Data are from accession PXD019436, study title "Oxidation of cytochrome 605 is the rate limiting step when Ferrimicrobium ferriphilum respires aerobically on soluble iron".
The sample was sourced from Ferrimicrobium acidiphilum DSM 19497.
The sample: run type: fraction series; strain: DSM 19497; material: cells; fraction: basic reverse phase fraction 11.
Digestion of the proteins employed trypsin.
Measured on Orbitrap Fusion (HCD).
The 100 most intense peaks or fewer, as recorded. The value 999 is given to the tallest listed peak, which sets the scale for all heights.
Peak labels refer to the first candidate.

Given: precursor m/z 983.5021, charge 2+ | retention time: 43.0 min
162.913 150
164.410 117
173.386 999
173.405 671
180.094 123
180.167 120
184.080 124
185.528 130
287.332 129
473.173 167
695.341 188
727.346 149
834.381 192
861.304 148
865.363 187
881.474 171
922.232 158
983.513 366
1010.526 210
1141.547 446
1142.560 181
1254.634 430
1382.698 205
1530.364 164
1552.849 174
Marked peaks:
- 881.47: y8
- 1010.53: y9
- 1141.55: y10
- 1254.63: y11
- 1382.70: y12
- 695.34: b6-NH3
- 1142.56: y10 isotope
Proposed peptides:
1. LDLNQQLMESSLLDHPL (confidence 90%)
Formula: C85H140N22O29S
Calculated mass: 1964.9877 Da
Mass error: +1.0 ppm
Bond coverage: 5 of 16
From protein: NAD-specific glutamate dehydrogenase (gdhB, A0A0D8FYP6)
Position in protein: 1258-1274
Protein's organism: Ferrimicrobium acidiphilum
Cleavage: one end was not made by the enzyme
Residues the ladder does not order: L1-Q5, S10-L17